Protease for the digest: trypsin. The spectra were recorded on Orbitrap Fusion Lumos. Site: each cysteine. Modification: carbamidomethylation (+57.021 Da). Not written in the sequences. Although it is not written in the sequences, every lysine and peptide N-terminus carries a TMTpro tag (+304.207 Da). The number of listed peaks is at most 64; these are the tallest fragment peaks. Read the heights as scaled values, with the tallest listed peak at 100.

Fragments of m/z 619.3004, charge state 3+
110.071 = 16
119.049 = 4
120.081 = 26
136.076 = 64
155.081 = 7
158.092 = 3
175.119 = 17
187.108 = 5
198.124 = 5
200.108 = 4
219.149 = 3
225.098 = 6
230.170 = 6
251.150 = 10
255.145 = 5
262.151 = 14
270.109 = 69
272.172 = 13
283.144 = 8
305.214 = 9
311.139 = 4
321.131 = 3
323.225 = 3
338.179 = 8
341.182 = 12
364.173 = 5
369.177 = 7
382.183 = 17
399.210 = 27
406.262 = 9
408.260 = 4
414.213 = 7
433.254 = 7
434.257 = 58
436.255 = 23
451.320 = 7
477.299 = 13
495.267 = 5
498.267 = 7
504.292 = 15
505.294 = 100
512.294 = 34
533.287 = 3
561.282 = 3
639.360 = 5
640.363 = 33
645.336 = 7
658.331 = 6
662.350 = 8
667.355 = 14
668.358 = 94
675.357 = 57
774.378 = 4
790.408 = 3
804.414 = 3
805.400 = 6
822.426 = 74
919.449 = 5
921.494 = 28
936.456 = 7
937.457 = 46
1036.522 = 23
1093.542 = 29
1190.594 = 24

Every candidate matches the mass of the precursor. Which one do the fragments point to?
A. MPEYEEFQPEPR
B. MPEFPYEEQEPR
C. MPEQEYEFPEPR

Final answer: C, MPEQEYEFPEPR.

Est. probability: 99%
Peaks accounted for: 175.119 is y1 +R; 272.172 is y2 +P; 498.267 is y4 +PE; 645.336 is y5 +F; 774.378 is y6 +E; 436.255 is b1 +M; 662.350 is b3 +PE; 790.408 is b4 +Q; 919.449 is b5 +E; 158.092 is y1-NH3; 255.145 is y2-NH3; 408.260 is a1; 120.081 is imm(F); 136.076 is imm(Y); 305.214 is whole tag